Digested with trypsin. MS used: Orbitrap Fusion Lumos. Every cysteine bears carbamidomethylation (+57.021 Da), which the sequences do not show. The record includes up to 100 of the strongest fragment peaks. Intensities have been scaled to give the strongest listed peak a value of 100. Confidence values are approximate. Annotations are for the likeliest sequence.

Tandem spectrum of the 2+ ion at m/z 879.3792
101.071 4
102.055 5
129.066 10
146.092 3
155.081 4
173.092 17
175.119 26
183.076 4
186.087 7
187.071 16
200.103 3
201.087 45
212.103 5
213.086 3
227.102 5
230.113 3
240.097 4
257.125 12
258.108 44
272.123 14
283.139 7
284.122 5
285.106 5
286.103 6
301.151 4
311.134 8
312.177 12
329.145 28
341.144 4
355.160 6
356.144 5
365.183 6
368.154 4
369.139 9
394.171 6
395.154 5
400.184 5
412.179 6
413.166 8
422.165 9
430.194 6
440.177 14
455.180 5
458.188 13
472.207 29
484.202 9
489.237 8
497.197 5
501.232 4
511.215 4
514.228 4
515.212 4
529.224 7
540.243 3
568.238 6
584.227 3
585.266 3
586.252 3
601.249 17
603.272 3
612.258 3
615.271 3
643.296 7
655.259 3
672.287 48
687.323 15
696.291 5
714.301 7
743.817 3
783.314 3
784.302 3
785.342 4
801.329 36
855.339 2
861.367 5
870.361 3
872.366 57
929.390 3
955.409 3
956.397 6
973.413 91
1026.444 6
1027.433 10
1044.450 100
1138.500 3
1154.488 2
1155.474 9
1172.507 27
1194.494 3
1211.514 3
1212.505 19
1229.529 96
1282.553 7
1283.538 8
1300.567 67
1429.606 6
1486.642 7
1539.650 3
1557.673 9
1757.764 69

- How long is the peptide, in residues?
  Residues: 17.

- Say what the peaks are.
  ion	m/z
y1+	175.119
y2+	312.177
y3+	472.207
y4+	601.249
y5+	672.287
y6+	801.329
y7+	872.366
y8+	973.413
y9+	1044.450
y10+	1172.507
y11+	1229.529
y11++	615.271
y12+	1300.567
y13+	1429.606
y14+	1486.642
y14++	743.817
y15+	1557.673
b2+	201.087
b3+	272.123
b4+	329.145
b5+	458.188
b6+	529.224
b8+	714.301
b9+	785.342
y3-NH3+	455.180
y4-NH3+	584.227
y5-NH3+	655.259
y6-H2O+	783.314
y6-NH3+	784.302
y7-NH3+	855.339
y8-H2O+	955.409
y9-H2O+	1026.444
y10-H2O+	1154.488
y10-NH3+	1155.474
y11-H2O+	1211.514
y11-NH3+	1212.505
y12-H2O+	1282.553
y12-NH3+	1283.538
y15-H2O+	1539.650
b2-H2O+	183.076
b4-H2O+	311.134
b5-H2O+	440.177
b6-H2O+	511.215
b7-H2O+	568.238
b8-H2O+	696.291
a2+	173.092
a4+	301.151
a5+	430.194
a6+	501.232
int AG	129.066
int GQ	186.087
int GE	187.071
int QA	200.103
int EAG-H2O	240.097
int AGQ	257.125
int EAG	258.108
Imm-Q	101.071
Imm-E	102.055

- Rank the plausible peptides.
  AEAGEAGQATAEAECHR 99%